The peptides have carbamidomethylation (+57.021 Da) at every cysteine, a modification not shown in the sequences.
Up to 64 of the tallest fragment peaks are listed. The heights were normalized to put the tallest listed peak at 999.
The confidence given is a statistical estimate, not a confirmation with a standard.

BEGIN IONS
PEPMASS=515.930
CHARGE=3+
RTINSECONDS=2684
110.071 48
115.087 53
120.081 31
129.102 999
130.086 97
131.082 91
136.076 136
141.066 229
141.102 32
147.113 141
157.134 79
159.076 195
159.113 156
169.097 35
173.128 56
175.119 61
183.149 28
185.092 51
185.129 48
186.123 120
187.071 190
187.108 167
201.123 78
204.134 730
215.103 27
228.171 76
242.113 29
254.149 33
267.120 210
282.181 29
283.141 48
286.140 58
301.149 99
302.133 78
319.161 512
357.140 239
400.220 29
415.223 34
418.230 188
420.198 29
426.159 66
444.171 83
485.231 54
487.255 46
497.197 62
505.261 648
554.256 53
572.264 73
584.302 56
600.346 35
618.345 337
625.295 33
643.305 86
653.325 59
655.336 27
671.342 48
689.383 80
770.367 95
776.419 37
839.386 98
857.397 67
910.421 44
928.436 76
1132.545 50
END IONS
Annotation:
147.113: y1
204.134: y2
319.161: y3
418.230: y4
505.261: y5
618.345: y6
689.383: y7
776.419: y8
1132.545: y12
187.071: b2
286.140: b3
655.336: b7
770.367: b8
857.397: b9
928.436: b10
129.102: y1-H2O
130.086: y1-NH3
186.123: y2-H2O
187.108: y2-NH3
301.149: y3-H2O
302.133: y3-NH3
400.220: y4-H2O
487.255: y5-H2O
839.386: b9-H2O
420.198: b9-H2O²⁺
910.421: b10-H2O
159.076: a2
157.134: internal AL-CO
173.128: internal LS-CO
185.092: internal PS
185.129: internal AL
201.123: internal LS
215.103: internal DV
228.171: internal VK
242.113: internal PSG
357.140: internal PSGD
444.171: internal PSGDS
Hits:
1) ADVKPSGDSALSVDGK (confidence 99%)
Modifications: none; Theoretical neutral mass: 1544.7682 Da; Matched intensity: 76%; Bonds covered: 12 of 15; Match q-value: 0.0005; Precursor neutral mass: 1544.768 Da; Peptide ends: one end was not made by the enzyme; Stretches of unproven order: A1-D2, P5-G7

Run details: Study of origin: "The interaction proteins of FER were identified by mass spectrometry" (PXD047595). Sample organism: Arabidopsis thaliana. The sample: genotype: FER-GFP transgenic; treatment: FER-GFP pull-down. Protease for the digest: trypsin. Spectra were recorded on Q Exactive Plus using HCD fragmentation.